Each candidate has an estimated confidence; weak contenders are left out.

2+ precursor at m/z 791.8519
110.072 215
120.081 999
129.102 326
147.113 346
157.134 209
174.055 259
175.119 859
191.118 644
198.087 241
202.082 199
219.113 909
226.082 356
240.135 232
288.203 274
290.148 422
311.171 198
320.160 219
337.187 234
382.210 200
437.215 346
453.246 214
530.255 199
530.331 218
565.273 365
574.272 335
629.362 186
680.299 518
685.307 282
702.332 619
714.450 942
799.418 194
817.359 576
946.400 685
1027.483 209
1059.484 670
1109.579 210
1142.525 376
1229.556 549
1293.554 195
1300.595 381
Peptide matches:
#1 FAASM[Oxidation]LEDQHFDR: 0.99
PTMs: oxidation on M5
Theoretical neutral mass: 1581.6882 Da
Intensity explained: 58%
Fragment annotation: 120.081 imm F, 219.113 b2, 175.119 y1, 946.400 y7, 1059.484 y8, 191.118 a2, 702.332 y5, 817.359 y6, 1229.556 y10-CH4SO, 290.148 b3, 1300.595 y11-CH4SO, 1142.525 y9-CH4SO, 437.215 y3, 574.272 y4, 685.307 y5-NH3, 110.072 imm H, 1293.554 b11

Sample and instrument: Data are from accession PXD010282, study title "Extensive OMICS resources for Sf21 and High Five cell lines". Species listed for the study: Spodoptera frugiperda and Trichoplusia ni. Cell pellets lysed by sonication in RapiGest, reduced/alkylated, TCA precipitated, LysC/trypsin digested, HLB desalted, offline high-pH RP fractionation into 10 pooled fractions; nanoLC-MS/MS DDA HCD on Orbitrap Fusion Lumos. Conditions of this sample: strain: Sf21; material: cells; extract: tryptic peptides, high pH reversed-phase prefractionated; method: MaxQuant Andromeda peak list, HCD FTMS. Proteins were cut into peptides with trypsin. Where isotope peaks gave a fragment's charge, it was converted to its singly charged m/z.